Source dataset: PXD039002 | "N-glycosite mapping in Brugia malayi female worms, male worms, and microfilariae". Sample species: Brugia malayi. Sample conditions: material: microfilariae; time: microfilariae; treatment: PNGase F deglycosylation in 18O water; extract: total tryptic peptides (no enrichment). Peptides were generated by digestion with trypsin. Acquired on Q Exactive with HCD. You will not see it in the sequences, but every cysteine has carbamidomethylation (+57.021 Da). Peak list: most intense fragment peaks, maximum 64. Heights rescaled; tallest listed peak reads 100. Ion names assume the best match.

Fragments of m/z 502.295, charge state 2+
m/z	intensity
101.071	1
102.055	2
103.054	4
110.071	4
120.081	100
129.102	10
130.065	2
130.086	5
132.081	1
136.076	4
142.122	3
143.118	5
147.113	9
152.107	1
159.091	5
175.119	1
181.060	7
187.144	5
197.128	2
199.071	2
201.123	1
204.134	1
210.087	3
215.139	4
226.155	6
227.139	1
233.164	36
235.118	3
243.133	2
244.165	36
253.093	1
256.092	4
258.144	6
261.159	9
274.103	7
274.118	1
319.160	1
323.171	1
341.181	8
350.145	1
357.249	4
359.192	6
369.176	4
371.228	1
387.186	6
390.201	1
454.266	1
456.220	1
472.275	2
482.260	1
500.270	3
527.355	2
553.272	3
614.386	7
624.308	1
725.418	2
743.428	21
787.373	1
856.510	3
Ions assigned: y1 (147.11); y2 (244.17); y3 (357.25); y5 (527.36); y6 (614.39); y7 (743.43); y8 (856.51); b2 (261.16); b3 (390.20); y1-H2O (129.10); y1-NH3 (130.09); y2-H2O (226.16); y2-NH3 (227.14); y7-H2O (725.42); a2 (233.16); LE-CO internal (215.14); LE internal (243.13); ESG-H2O internal (256.09); SGI internal (258.14); ESG internal (274.10); SGII internal (371.23); LESG internal (387.19); Imm-E (102.06); Imm-F (120.08)
Peptide call: FLESGIIPK - high, 99%
Formula: C48H78N10O13; Calculated mass: 1002.5750 Da; Backbone bonds with an ion: 7 of 8; Protein: Nucleolar protein 56 (Bma-nol-56, A0A4E9FEM3); Precursor neutral mass: 1002.575 Da